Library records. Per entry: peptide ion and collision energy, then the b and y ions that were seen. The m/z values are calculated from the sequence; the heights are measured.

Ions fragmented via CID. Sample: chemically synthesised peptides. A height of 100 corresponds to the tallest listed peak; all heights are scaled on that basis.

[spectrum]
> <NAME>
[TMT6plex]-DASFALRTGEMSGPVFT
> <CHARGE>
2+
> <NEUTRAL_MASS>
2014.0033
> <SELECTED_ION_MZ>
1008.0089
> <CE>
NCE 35
idx | mz | Intensity (%) | annotation
1 | 345.197 | 8 | b(1)
2 | 416.234 | 4 | b(2)
3 | 463.255 | 2 | y(4)
4 | 503.266 | 4 | b(3)
5 | 520.277 | 2 | y(5)
6 | 639.338 | 7 | b(10)²⁺
7 | 650.335 | 5 | b(4)
8 | 704.858 | 3 | b(11)²⁺
9 | 721.372 | 9 | b(5)
10 | 738.349 | 2 | y(7)
11 | 748.374 | 8 | b(12)²⁺
12 | 776.885 | 20 | b(13)²⁺
13 | 825.411 | 30 | b(14)²⁺
14 | 834.456 | 5 | b(6)
15 | 874.946 | 100 | b(15)²⁺
16 | 948.480 | 97 | b(16)²⁺
17 | 990.557 | 7 | b(7)
18 | 1091.605 | 2 | b(8)
19 | 1148.626 | 3 | b(9)
20 | 1181.562 | 6 | y(11)
21 | 1277.669 | 7 | b(10)
22 | 1294.646 | 4 | y(12)
23 | 1365.683 | 7 | y(13)
24 | 1408.709 | 6 | b(11)
25 | 1495.741 | 5 | b(12)
26 | 1512.752 | 5 | y(14)
27 | 1552.763 | 8 | b(13)
28 | 1599.784 | 4 | y(15)
29 | 1670.821 | 11 | y(16)
30 | 1748.884 | 2 | b(15)

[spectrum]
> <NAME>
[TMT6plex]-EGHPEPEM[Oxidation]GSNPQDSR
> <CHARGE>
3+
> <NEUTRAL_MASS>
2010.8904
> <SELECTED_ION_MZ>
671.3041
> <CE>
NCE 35
idx | mz | Intensity (%) | annotation
1 | 262.151 | 16 | y(2)
2 | 277.150 | 1 | b(3)²⁺
3 | 359.213 | 1 | b(1)
4 | 377.178 | 1 | y(3)
5 | 390.198 | 31 | b(5)²⁺
6 | 416.234 | 2 | b(2)
7 | 438.724 | 1 | b(6)²⁺
8 | 503.246 | 3 | b(7)²⁺
9 | 504.214 | 2 | y(9)²⁺
10 | 505.237 | 1 | y(4)
11 | 553.293 | 43 | b(3)
12 | 568.735 | 1 | y(10)²⁺
13 | 576.763 | 5 | b(8)²⁺
14 | 602.289 | 10 | y(5)
15 | 605.274 | 2 | b(9)²⁺
16 | 617.262 | 100 | y(11)²⁺
17 | 648.790 | 1 | b(10)²⁺
18 | 650.346 | 36 | b(4)
19 | 705.812 | 9 | b(11)²⁺
20 | 716.332 | 3 | y(6)
21 | 730.310 | 22 | y(13)²⁺
22 | 779.389 | 54 | b(5)
23 | 803.364 | 2 | y(7)
24 | 818.367 | 2 | b(13)²⁺
25 | 860.386 | 6 | y(8)
26 | 875.881 | 17 | b(14)²⁺
27 | 876.441 | 21 | b(6)
28 | 1005.484 | 1 | b(7)
29 | 1007.421 | 4 | y(9)
30 | 1233.516 | 14 | y(11)

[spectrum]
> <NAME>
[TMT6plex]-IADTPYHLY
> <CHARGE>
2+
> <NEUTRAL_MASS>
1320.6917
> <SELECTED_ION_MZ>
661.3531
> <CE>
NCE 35
idx | mz | Intensity (%) | annotation
1 | 295.165 | 1 | y(2)
2 | 432.224 | 5 | y(3)
3 | 514.274 | 100 | b(7)²⁺
4 | 529.318 | 27 | b(3)
5 | 570.816 | 49 | b(8)²⁺
6 | 630.366 | 6 | b(4)
7 | 692.340 | 2 | y(5)
8 | 793.388 | 16 | y(6)
9 | 890.482 | 31 | b(6)
10 | 1027.541 | 3 | b(7)

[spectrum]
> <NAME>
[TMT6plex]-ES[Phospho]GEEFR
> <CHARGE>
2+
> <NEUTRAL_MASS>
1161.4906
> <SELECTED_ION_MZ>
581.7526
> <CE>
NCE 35
idx | mz | Intensity (%) | annotation
1 | 175.119 | 5 | y(1)
2 | 322.187 | 100 | y(2)
3 | 359.213 | 14 | b(1)
4 | 451.230 | 26 | y(3)
5 | 526.211 | 15 | b(2)
6 | 637.294 | 56 | y(5)
7 | 712.275 | 19 | b(4)
8 | 804.292 | 6 | y(6)
9 | 841.318 | 54 | b(5)
10 | 988.386 | 9 | b(6)

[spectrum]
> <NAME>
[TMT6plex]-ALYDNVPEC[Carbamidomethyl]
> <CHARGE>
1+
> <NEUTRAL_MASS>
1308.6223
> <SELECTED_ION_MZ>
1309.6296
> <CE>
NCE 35
idx | mz | Intensity (%) | annotation
1 | 405.144 | 1 | y(3)
2 | 414.291 | 3 | b(2)
3 | 577.355 | 5 | b(3)
4 | 692.382 | 31 | b(4)
5 | 806.425 | 48 | b(5)
6 | 905.493 | 100 | b(6)
7 | 1002.546 | 1 | b(7)
8 | 1131.588 | 12 | b(8)